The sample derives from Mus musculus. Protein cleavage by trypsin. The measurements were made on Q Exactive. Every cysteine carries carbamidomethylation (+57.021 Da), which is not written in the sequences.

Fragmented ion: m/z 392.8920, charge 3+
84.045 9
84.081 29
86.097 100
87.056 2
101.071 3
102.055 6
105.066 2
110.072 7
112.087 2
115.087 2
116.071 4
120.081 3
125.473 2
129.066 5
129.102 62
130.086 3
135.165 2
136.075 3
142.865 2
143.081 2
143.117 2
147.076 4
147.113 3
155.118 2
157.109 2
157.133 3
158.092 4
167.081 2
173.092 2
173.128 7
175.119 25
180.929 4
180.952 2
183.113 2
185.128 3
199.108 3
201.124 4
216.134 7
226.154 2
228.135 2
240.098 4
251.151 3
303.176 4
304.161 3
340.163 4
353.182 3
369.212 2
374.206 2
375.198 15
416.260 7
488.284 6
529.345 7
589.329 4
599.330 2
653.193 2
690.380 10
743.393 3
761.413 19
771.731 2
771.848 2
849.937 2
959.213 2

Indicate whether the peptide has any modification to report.
No, none to report.

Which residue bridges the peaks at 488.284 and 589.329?
The observed gap, 101.045, agrees with the residue mass of threonine (T), 101.048.

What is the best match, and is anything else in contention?
LSSKATTLAER
Estimated probability: 99%

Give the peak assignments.
84.045 immonium E-H2O, 84.081 immonium K-NH3, 86.097 immonium L/I, 102.055 immonium E, 112.087 immonium R-NH3, 157.109 y1-H2O, 157.133 int. LA-CO, 158.092 y1-NH3, 173.092 int. AT, 173.128 a2, 175.119 y1, 183.113 b2-H2O, 185.128 int. LA, 201.124 b2, 216.134 int. SK, 304.161 y2, 374.206 int. SSKA, 375.198 y3, 488.284 y4, 589.329 y5, 690.380 y6, 743.393 y7-H2O, 761.413 y7

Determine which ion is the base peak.
m/z 86.097 represents immonium L/I, namely the immonium ion of leucine or isoleucine.

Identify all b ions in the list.
b2.